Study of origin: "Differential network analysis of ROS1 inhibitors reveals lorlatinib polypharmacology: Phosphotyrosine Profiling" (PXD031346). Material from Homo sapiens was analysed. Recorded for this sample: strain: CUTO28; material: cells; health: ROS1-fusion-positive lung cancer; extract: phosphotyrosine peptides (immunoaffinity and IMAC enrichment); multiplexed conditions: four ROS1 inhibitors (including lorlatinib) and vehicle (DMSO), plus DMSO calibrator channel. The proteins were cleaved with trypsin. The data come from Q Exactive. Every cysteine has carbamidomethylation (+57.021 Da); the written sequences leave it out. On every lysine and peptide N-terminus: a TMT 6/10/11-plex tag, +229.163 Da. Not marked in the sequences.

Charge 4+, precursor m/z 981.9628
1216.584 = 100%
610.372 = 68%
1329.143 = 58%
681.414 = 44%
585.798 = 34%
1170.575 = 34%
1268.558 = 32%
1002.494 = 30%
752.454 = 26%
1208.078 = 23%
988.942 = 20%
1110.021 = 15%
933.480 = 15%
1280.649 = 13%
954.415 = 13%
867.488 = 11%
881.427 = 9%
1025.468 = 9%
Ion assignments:
610.37	y3+ +SFK
681.41	y4+ +A
752.45	y5+ +A
867.49	y6+ +D
1216.58	y19++
1329.14	y21++ +PQ
933.48	b6+
1268.56	b9+ +S(ph)PA
1110.02	b17++
1208.08	y19-NH3++
1002.49	b7-H3PO4+
1170.58	b9-H3PO4+
Possible identities:
  TQT(ph)PPVS(ph)PAPQPTEERLPSSPVY(ph)EDAASFK (confidence 35%)
  T(ph)QTPPVS(ph)PAPQPTEERLPSSPVY(ph)EDAASFK (confidence 25%)
  T(ph)QT(ph)PPVSPAPQPTEERLPSSPVY(ph)EDAASFK (confidence 20%)
  something else (confidence 20%)
Positional isomers that this scan does not fully resolve.